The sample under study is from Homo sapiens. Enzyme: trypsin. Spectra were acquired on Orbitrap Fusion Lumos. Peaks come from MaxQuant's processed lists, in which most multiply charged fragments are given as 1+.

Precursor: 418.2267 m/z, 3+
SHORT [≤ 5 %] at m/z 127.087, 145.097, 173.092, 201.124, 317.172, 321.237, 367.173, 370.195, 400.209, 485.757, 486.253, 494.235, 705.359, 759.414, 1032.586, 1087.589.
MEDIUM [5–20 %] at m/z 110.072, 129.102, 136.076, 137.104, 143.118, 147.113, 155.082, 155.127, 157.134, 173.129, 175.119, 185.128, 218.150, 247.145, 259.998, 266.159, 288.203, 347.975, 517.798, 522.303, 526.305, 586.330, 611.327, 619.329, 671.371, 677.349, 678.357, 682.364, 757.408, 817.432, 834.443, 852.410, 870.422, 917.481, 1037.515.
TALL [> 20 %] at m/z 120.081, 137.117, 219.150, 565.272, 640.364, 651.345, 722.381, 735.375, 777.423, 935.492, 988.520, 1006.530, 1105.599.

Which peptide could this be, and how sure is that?
FVATGHGK(+8)YEK(+8) (0.99)

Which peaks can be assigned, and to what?
110.072 = immonium H, 120.081 = immonium F, 136.076 = immonium Y, 137.117 = y1-H2O+, 145.097 = internal AT-CO, 155.082 = internal AT-H2O, 155.127 = y1+, 173.092 = internal AT, 219.150 = a2+, 247.145 = b2+, 266.159 = y2-H2O+, 367.173 = internal ATGH, 640.364 = y5+, 759.414 = y6-H2O+, 777.423 = y6+, 834.443 = y7+, 917.481 = y8-H2O+, 935.492 = y8+, 988.520 = y9-H2O+, 1006.530 = y9+, 1087.589 = y10-H2O+, 1105.599 = y10+

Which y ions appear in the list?
y1, y5, y6, y7, y8, y9 and y10.

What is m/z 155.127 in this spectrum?
m/z: 155.127 | Ion: y1+ | Description: the last residue (K), charge 1+

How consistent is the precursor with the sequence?
The error is 0.0 ppm relative to the theoretical m/z of 418.2267.